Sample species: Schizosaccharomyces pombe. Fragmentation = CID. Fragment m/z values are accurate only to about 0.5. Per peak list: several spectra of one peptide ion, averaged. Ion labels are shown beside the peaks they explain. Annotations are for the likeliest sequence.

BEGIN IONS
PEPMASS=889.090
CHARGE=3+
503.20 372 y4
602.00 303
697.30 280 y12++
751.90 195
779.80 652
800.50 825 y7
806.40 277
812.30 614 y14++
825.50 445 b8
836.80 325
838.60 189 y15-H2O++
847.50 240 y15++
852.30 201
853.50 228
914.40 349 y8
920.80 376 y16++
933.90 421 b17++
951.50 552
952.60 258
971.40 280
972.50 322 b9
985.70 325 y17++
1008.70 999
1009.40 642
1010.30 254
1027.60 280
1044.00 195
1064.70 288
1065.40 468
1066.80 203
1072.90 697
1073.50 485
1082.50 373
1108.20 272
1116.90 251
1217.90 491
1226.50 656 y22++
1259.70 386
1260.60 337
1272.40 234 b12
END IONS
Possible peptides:
1) VNPDQAAEFATQMFNSNPSINLEK | fairly confident
Molecular formula: C115H177N31O40S
Backbone bonds with an ion: 9 of 23
Species: Schizosaccharomyces pombe